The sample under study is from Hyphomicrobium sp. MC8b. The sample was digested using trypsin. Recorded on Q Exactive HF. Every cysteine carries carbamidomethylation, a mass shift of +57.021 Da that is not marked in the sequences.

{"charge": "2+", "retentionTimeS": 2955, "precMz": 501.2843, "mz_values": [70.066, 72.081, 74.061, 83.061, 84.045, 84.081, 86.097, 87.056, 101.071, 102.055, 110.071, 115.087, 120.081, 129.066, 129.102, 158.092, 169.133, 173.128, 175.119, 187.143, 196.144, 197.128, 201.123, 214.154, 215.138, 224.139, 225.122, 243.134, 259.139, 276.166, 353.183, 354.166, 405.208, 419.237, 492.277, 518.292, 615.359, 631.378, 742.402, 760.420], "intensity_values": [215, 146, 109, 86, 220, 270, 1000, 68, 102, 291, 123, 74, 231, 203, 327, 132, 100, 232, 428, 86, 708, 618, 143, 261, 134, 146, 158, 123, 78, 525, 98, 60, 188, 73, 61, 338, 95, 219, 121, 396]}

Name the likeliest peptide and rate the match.
1) QIELLETR	confident, 99%

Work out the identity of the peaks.
immonium T = 74.061, immonium E-H2O = 84.045, immonium L/I = 86.097, a1 = 101.071, immonium E = 102.055, y1-NH3 = 158.092, y1 = 175.119, a2 = 214.154, int(IE-CO) = 215.138, b2-H2O = 224.139, b2-NH3 = 225.122, int(IE) = 243.134, y2-NH3 = 259.139, y2 = 276.166, b3-H2O = 353.183, b3-NH3 = 354.166, y3 = 405.208, prec-H2O(2+) = 492.277, y4 = 518.292, y5 = 631.378, y6-H2O = 742.402, y6 = 760.420